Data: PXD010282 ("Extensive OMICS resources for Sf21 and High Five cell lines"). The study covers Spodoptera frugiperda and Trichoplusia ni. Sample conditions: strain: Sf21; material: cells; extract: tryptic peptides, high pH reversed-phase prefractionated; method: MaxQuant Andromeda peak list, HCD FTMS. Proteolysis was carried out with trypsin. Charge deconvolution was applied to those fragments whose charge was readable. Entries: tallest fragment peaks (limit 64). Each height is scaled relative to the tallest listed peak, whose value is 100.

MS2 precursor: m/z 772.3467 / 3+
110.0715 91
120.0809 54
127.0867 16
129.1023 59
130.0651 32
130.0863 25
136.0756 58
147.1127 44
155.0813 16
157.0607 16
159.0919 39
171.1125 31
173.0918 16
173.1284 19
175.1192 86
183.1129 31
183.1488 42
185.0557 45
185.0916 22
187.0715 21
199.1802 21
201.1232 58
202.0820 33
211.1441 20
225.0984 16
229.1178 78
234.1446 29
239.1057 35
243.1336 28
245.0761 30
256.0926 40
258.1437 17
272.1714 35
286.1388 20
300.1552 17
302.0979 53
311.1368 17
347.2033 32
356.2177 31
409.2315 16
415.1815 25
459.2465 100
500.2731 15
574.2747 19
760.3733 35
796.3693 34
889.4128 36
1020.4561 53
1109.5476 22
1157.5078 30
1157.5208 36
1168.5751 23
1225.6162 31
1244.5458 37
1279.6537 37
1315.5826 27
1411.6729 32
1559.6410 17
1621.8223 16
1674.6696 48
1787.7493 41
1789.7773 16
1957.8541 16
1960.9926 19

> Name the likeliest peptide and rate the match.
LDEGLLDEDASHMESVDHFR (confidence 0.99)

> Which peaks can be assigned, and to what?
110.0715 [imm. H], 120.0809 [imm. F], 175.1192 [y1], 201.1232 [a2], 229.1178 [b2], 300.1552 [EGL internal], 302.0979 [DEG internal], 415.1815 [b4], 459.2465 [y3], 574.2747 [y4], 760.3733 [y6], 889.4128 [y7], 1020.4561 [y8], 1157.5208 [y9], 1244.5458 [y10], 1315.5826 [y11], 1559.6410 [y13], 1674.6696 [y14], 1787.7493 [y15], 1957.8541 [y17]